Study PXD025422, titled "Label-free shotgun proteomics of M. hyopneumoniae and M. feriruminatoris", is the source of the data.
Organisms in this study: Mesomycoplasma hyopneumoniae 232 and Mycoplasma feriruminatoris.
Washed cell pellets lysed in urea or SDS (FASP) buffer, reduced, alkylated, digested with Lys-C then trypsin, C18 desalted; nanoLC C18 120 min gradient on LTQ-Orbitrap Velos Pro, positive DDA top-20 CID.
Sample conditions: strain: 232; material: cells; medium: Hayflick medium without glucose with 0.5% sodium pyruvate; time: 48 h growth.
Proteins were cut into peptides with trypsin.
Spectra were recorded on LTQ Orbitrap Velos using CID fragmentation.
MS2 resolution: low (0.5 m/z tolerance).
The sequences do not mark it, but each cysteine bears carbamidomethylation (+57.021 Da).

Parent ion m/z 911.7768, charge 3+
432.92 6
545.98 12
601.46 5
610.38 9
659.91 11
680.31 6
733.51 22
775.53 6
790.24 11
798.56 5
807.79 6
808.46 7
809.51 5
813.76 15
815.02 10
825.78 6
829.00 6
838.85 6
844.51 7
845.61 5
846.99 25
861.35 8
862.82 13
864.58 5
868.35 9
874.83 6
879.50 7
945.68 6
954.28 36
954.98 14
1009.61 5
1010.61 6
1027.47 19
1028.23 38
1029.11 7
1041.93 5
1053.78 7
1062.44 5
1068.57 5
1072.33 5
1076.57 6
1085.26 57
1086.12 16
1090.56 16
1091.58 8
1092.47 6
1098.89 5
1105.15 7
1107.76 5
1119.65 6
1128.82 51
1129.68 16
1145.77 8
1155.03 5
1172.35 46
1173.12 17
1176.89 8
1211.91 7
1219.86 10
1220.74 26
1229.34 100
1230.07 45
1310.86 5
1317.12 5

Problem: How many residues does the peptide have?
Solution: 25 residues in total.

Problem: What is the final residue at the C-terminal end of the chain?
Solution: Lysine (K)

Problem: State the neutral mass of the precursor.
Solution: Subtract 1.00728 from the m/z and multiply the result by 3: 2732.309 Da.

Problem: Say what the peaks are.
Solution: y23 2+ = 1229.34; y20 2+ = 1085.26; y21 2+ = 1128.82; y22 2+ = 1172.35; y18 2+ = 954.28; y16 2+ = 846.99; y14 2+ = 733.51; y19 2+ = 1027.47; y11 = 1090.56; b17-H2O 2+ = 954.98; y11 2+ = 545.98; y13 2+ = 659.91; y15 2+ or y8-NH3 = 790.24; y12 2+ = 610.38; y11 13C = 1091.58; b6 = 680.31; y24 2+ = 1310.86; y9 = 864.58

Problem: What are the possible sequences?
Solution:
#1 LYNSSDFITNLFVEPEGSDRGSGTK - firm, 99%

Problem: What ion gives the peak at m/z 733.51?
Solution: Assignment for m/z 733.51: y14 2+, i.e. the last 14 residues (FVEPEGSDRGSGTK), charge 2+.